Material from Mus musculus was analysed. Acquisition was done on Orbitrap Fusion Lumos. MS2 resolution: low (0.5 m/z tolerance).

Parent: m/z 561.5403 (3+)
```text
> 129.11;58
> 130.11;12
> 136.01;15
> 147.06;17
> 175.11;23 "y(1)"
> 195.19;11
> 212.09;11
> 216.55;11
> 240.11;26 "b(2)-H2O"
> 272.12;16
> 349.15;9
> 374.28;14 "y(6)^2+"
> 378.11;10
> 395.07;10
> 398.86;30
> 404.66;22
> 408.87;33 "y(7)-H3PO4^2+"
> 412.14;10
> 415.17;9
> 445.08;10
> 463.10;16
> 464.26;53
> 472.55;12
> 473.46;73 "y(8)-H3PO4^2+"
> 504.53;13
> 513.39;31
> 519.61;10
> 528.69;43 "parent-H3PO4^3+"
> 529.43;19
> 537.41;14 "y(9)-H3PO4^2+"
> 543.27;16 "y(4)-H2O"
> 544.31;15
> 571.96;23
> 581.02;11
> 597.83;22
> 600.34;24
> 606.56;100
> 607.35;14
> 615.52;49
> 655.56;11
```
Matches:
1. EQS(ph)SQES(ph)GEETRR | 75%
2. EQSS(ph)QES(ph)GEETRR | 20%
Positional isomers that this scan does not fully resolve.
Protein match: Secretogranin-1 (Chgb, P16014) | Position in protein: 231-243 | Protein's organism: Mus musculus